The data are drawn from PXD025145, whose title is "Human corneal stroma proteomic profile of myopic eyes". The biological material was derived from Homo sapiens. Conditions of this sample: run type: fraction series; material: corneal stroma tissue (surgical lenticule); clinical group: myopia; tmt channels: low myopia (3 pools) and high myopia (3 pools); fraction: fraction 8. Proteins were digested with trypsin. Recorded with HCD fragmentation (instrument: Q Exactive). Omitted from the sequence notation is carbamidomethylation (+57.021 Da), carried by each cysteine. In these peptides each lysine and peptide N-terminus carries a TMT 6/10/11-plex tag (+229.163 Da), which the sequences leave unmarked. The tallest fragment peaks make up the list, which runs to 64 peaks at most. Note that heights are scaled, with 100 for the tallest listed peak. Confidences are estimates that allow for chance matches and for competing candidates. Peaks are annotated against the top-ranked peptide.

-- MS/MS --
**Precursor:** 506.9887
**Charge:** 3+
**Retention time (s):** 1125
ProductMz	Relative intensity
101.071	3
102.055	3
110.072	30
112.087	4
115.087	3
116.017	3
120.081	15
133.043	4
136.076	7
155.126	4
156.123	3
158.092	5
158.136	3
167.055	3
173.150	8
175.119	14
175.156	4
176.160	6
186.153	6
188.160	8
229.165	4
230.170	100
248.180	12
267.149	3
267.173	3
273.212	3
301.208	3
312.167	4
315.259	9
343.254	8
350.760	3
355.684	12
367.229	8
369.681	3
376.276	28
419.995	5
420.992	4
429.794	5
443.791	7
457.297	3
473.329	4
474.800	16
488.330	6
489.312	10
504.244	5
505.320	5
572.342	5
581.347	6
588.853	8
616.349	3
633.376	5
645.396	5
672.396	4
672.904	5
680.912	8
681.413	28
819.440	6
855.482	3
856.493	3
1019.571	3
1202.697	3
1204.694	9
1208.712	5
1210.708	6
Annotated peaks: 376.276 y1 +K, 505.320 y2 +E, 633.376 y3 +Q, 819.440 y5 +GE, 588.853 y6^2+ +K, 343.254 b1 +I, 350.760 b2^2+ +K, 443.791 b4^2+ +GE, 572.342 b6^2+ +QE, 616.349 y3-NH3, 315.259 a1, 101.071 Q immonium, 102.055 E immonium, 230.170 intact tag
Assignment: IKGEQEK, probability 50% / LKGEQEK, probability 45%
Measured neutral mass: 1517.944 Da